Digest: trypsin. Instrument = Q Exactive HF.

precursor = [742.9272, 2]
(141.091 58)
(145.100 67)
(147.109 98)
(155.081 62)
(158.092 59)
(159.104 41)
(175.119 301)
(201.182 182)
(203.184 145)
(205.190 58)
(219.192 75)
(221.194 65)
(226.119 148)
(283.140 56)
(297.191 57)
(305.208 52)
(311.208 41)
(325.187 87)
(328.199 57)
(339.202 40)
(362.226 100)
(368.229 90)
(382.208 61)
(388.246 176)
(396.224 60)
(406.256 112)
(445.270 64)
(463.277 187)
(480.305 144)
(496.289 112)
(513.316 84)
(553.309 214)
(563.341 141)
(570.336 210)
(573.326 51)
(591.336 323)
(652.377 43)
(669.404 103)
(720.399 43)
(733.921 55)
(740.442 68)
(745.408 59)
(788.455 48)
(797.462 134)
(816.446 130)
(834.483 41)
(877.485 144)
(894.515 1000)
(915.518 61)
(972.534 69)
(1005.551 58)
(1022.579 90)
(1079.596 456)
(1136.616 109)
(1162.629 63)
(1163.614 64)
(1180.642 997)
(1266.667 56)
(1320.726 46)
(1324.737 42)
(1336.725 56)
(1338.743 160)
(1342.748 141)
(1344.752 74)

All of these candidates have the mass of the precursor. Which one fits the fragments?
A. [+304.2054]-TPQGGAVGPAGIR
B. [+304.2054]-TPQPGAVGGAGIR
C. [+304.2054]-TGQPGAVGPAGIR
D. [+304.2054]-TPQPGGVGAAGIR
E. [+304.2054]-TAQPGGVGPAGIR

C, [+304.2054]-TGQPGAVGPAGIR.

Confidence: 99%
Peaks accounted for:
m/z 155.081: int(PG)
m/z 158.092: y1-NH3+
m/z 175.119: y1+
m/z 226.119: int(QP)
m/z 283.140: int(GQP)
m/z 325.187: int(PGAV)
m/z 328.199: y3-NH3+
m/z 339.202: int(PAGI)
m/z 382.208: int(PGAVG)
m/z 406.256: b1+
m/z 445.270: b2-H2O+
m/z 463.277: b2+
m/z 496.289: y5-NH3+
m/z 513.316: y5+
m/z 553.309: y6-NH3+
m/z 563.341: a3+
m/z 570.336: y6+
m/z 573.326: b3-H2O+
m/z 591.336: b3+
m/z 652.377: y7-NH3+
m/z 669.404: y7+
m/z 733.921: parent-H2O++
m/z 740.442: y8+
m/z 745.408: b5+
m/z 788.455: a6+
m/z 797.462: y9+
m/z 816.446: b6+
m/z 877.485: y10-NH3+
m/z 894.515: y10+
m/z 915.518: b7+
m/z 972.534: b8+
m/z 1005.551: y11-NH3+
m/z 1022.579: y11+
m/z 1079.596: y12+
m/z 1180.642: b11-NH3+